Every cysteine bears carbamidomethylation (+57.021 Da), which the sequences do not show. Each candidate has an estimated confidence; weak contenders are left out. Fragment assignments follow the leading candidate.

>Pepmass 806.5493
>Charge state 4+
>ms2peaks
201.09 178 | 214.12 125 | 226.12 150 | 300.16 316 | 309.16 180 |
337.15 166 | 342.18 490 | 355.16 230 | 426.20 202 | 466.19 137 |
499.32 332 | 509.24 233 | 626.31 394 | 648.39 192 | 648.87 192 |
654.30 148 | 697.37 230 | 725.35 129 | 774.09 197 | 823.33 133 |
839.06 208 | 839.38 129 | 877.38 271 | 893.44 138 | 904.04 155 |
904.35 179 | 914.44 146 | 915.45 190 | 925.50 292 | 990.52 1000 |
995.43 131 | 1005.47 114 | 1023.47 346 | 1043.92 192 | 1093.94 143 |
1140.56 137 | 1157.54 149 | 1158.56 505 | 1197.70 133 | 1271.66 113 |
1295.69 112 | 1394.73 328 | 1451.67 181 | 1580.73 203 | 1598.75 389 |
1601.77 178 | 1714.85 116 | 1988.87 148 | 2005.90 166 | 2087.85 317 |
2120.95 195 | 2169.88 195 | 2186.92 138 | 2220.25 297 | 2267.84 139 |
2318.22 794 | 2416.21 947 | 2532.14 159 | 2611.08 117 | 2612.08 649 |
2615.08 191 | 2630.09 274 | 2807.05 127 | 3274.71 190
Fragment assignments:
626.31 → y5
990.52 → y9
300.16 → b3
654.30 → b7
725.35 → b8
1598.75 → y15-H3PO4
Likeliest peptide: VAEPGAEATS[Phospho]S[Phospho]T[Phospho]GEES[Phospho]GSEHPPAVPMHNK (prob. 15%); VAEPGAEATS[Phospho]S[Phospho]T[Phospho]GEESGS[Phospho]EHPPAVPMHNK (prob. 5%); VAEPGAEATS[Phospho]S[Phospho]TGEES[Phospho]GS[Phospho]EHPPAVPMHNK (prob. 5%); VAEPGAEAT[Phospho]S[Phospho]S[Phospho]TGEES[Phospho]GSEHPPAVPMHNK (prob. 5%)
Observed mass: 3222.168 Da

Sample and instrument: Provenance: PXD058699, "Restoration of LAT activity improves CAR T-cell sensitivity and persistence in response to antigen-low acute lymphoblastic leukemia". Sampled organism(s): Homo sapiens. Proteolysis: trypsin. For these measurements the instrument was Q Exactive HF-X. These are deconvoluted peaks, so an ion of higher charge, the precursor included, can appear at its 1+ m/z.